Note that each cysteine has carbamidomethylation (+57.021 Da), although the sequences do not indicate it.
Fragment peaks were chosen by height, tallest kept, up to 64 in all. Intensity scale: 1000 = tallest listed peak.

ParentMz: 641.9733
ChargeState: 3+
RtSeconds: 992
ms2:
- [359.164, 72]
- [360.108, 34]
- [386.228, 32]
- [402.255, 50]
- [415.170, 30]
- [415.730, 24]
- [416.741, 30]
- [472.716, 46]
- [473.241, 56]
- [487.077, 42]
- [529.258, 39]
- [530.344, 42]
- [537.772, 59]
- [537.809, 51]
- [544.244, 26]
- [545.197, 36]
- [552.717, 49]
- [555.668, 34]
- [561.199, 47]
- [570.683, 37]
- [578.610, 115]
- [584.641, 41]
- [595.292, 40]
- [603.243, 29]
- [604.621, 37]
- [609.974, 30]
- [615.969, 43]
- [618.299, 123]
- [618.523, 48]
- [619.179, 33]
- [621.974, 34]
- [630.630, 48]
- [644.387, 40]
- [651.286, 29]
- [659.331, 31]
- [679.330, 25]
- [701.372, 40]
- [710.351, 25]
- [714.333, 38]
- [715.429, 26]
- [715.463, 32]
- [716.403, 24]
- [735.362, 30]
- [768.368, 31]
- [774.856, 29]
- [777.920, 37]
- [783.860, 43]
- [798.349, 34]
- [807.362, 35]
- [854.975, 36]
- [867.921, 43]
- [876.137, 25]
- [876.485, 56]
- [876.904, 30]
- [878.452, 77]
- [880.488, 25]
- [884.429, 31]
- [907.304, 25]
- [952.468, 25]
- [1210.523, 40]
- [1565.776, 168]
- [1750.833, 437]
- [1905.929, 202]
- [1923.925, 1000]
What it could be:
1. ATGEFTKDEN[+0.9840]DANKLNR (highly likely)
Precursor error: +0.6 ppm | Observed mass: 1922.898 Da | Order not fixed by the main ion series: T2-E4, F5-T6, L15-R17
Marked peaks:
359.164: b4
402.255: y3
415.730: y7²⁺
473.241: y8²⁺
529.258: y9-NH3²⁺
530.344: y4
537.772: y9²⁺
618.299: y16³⁺
644.387: y5
659.331: y11²⁺
715.429: y6
735.362: b7
774.856: y13-NH3²⁺
867.921: y15-NH3²⁺
1565.776: y13
1923.925: precursor

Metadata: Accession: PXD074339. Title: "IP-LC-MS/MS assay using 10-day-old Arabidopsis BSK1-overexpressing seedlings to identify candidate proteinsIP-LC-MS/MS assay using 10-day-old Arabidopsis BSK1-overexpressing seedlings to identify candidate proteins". Sample organism: Arabidopsis thaliana. The sample: material: seedlings; time: 10 days; extract: anti-GFP immunoprecipitation. Protease used: trypsin. Setup: timsTOF Pro, CID.